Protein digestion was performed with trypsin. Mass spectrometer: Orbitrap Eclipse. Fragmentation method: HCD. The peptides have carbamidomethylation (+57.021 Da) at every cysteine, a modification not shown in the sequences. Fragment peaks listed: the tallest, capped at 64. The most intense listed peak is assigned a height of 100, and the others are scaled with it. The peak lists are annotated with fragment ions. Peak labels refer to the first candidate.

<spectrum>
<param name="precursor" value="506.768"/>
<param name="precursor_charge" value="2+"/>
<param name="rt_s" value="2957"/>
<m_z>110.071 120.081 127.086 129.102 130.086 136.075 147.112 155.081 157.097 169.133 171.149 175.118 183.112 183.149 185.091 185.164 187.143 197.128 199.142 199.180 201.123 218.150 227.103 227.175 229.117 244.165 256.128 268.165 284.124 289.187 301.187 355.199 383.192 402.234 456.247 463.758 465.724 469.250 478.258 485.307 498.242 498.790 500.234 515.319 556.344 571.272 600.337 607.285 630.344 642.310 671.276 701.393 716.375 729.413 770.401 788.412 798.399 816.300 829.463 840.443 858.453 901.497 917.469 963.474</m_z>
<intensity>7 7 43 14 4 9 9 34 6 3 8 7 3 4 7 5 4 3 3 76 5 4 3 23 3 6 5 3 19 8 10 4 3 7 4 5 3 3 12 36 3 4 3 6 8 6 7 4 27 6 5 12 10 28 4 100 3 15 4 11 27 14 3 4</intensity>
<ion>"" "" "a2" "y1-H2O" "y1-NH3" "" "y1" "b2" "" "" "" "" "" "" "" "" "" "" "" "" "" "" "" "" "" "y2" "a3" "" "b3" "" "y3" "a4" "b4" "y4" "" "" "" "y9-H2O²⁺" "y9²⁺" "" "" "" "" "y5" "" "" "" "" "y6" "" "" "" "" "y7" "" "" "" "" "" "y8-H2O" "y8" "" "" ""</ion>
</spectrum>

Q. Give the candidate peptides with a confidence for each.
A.
  GPEVDITGPK 95%